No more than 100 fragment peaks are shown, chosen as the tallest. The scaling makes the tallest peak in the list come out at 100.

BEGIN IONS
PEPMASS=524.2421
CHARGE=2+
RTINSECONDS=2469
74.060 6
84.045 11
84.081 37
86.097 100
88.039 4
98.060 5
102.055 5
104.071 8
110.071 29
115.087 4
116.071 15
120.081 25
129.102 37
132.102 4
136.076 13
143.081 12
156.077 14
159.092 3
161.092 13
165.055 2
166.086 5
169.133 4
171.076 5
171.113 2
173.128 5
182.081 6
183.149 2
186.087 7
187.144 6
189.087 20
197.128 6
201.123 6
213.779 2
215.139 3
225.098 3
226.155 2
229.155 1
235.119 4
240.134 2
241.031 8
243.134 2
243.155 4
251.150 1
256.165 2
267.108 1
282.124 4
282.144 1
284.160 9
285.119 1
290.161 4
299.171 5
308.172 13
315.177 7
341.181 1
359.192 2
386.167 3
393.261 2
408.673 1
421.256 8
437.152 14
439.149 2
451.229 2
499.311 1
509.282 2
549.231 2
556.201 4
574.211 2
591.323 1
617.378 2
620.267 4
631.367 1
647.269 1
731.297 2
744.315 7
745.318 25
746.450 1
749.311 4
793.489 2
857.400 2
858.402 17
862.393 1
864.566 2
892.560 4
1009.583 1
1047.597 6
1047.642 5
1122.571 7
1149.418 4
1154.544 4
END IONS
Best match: NAIEAYTEH (almost certain)
Chemical formula: C45H66N12O17
Mass error: +2.6 ppm
Bond coverage: 7 of 8
Protein: Protein zer-1 homolog (ZER1, Q7Z7L7)
Precursor neutral mass: 1046.470 Da
Assignments: [(156.08, "y1"), (285.12, "y2"), (386.17, "y3"), (549.23, "y4"), (620.27, "y5"), (749.31, "y6"), (862.39, "y7"), (186.09, "b2"), (299.17, "b3"), (267.11, "y2-H2O"), (731.30, "y6-H2O"), (282.14, "b3-NH3"), (74.06, "Imm-T"), (84.05, "Imm-E-H2O"), (86.10, "Imm-L/I"), (102.06, "Imm-E"), (110.07, "Imm-H"), (136.08, "Imm-Y")]

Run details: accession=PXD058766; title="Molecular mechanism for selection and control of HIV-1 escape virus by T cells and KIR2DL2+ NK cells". Organisms in this study: Homo sapiens and Human immunodeficiency virus 1. Data were acquired on peptides that had not been treated with a protease. Instrument of acquisition: Q Exactive HF.